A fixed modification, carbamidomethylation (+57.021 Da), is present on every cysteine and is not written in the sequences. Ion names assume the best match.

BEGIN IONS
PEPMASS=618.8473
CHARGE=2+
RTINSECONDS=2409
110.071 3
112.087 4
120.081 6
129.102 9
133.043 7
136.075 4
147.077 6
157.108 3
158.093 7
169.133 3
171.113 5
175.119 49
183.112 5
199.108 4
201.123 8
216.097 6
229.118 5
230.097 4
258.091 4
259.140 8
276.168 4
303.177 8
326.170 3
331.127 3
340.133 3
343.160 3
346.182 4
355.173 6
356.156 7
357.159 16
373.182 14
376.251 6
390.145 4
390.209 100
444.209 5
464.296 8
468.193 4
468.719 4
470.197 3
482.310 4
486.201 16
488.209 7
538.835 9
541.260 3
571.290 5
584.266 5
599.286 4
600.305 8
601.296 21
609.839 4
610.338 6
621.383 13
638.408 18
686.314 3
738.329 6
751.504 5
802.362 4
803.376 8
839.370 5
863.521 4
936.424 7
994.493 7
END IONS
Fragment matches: 112.087 [immonium R-17], 133.043 [a1], 157.108 [y1-18], 158.093 [y1-17], 175.119 [y1], 230.097 [a2], 258.091 [b2], 326.170 [int. PVE], 357.159 [b3], 376.251 [y6(2+)], 464.296 [int. PPIR], 468.193 [b4-18], 486.201 [b4], 538.835 [y9(2+)], 571.290 [a5], 599.286 [b5], 609.839 [precursor-18(2+)], 610.338 [precursor-17(2+)], 621.383 [y5-17], 638.408 [y5]
Proposed peptides:
- CPVEIPPIRR	99%
Molecular formula: C54H93N17O14S
Theoretical neutral mass: 1235.6809 Da
Intensity explained: 36%
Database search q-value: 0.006
From protein: Keratinocyte proline-rich protein (KPRP, Q5T749)
Position in protein: 343-352
Organism: Homo sapiens
Precursor neutral mass: 1235.680 Da
Order not fixed by the main ion series: P6-R9

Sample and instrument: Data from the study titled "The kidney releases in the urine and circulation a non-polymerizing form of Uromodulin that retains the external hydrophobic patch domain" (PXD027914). Organism: Homo sapiens. The study asks whether a non-polymerizing form of uromodulin that keeps the external hydrophobic patch (THP+EHP) exists in urine and serum. Uromodulin was immunoprecipitated from human urine (after removing polymerizing THP) or from serum and digested with trypsin or chymotrypsin to map its C terminus by LC-MS/MS with different fragmentation modes. Sample conditions: material: urine; method: Orbitrap Exploris 480, FAIMS 3 compensation voltages, 180 min gradient. Digestion was done with trypsin. Fragmentation by HCD.